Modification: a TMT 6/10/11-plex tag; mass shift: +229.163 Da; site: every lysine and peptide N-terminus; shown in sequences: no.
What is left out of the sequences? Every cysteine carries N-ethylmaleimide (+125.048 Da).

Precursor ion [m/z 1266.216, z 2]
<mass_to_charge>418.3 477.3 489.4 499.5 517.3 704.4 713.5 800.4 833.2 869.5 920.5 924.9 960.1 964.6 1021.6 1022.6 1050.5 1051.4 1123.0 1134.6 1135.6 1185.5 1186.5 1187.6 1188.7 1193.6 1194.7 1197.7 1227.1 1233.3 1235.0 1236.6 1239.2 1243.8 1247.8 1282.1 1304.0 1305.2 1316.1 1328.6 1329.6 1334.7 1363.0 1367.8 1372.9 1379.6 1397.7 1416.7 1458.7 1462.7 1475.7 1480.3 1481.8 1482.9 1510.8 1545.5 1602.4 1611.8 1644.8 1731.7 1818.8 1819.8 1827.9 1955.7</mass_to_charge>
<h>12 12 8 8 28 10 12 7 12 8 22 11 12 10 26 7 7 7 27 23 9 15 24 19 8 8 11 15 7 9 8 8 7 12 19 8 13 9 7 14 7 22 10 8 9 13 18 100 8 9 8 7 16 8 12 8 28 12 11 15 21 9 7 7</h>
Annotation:
y(2): 477.3
y(4): 704.4
y(6): 920.5
y(7): 1021.6
y(8): 1134.6
y(9): 1247.8
y(10): 1334.7
y(11): 1481.8
y(12): 1644.8
y(13): 1731.7
y(14): 1818.8
b(2): 418.3
b(3): 517.3
b(5): 713.5
b(6): 800.4
b(8): 1050.5
b(9): 1197.7
b(11): 1397.7
b(12): 1510.8
b(13): 1611.8
b(15): 1827.9
b(3)-H2O: 499.5
b(7)-H2O: 869.5
b(11)-H2O: 1379.6
a(3): 489.4
y(8) iso1: 1135.6
y(11) iso1: 1482.9
y(14) iso1: 1819.8
Sequence: TSVPVSSYFSLLTSEQVTK [0.99]
Modifications: only the fixed ones
Molecular formula: C109[13C]8H189N23[15N]2O36
Monoisotopic mass: 2530.3936 Da
Explained intensity: 45%
Bonds covered: 13 of 18
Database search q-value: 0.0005
Protein: Acyl-CoA dehydrogenase family member 10 (Acad10, Q8K370)
Position in protein: 115-133
Measured neutral mass: 2530.417 Da
Order not fixed by the main ion series: T1-S2, P4-V5, S14-E15, Q16-V17, T18-K19

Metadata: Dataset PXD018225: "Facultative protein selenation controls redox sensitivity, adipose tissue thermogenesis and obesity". Origin (species): Mus musculus. Digest: trypsin. Tandem mass spectra were obtained on LTQ Orbitrap Velos by means of CID fragmentation. MS2 resolution: low (0.5 m/z tolerance).